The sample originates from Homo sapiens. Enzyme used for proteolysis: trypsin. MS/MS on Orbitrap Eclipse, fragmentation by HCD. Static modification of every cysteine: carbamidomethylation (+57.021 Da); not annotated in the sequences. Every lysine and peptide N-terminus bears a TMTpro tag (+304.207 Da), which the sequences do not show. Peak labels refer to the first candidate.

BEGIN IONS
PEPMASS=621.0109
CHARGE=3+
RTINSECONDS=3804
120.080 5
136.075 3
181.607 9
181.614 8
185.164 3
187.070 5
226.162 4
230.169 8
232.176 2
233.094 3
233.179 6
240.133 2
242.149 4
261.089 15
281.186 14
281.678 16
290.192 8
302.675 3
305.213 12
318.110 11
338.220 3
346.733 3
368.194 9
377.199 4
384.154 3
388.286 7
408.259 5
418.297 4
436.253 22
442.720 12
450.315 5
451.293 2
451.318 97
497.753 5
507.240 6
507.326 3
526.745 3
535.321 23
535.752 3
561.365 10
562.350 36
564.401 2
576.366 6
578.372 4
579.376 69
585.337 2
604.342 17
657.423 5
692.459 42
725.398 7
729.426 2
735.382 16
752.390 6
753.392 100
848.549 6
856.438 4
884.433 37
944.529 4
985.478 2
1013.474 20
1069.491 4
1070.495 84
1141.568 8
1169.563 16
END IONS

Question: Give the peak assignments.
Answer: 451.32 y1 +K | 226.16 y1^2+ | 579.38 y2 +Q | 290.19 y2^2+ | 692.46 y3 +I | 346.73 y3^2+ | 848.55 y5 +GV | 436.25 b1 +M | 535.32 b2 +V | 753.39 b4 +SM | 884.43 b5 +M | 1013.47 b6 +E | 1070.50 b7 +G | 1169.56 b8 +V | 561.37 y2-18 | 562.35 y2-17 | 281.68 y2-17^2+ | 338.22 y3-17^2+ | 604.34 b3-18 | 735.38 b4-18 | 408.26 a1 | 507.33 a2 | 725.40 a4 | 856.44 a5 | 985.48 a6 | 1141.57 a8 | 187.07 int(EG) | 233.09 int(ME-28) | 242.15 int(IQ) | 261.09 int(ME) | 318.11 int(MEG) | 305.21 tag ion

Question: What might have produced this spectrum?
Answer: MVSMMEGVIQK (confidence 99%)

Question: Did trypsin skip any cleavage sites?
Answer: None were missed.

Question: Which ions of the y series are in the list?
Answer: y1, y2, y3 and y5.

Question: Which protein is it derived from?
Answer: Afadin (AFDN, P55196), residues 670 to 680.

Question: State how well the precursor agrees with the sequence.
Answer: Error -3.2 ppm vs. calculated m/z 621.0129.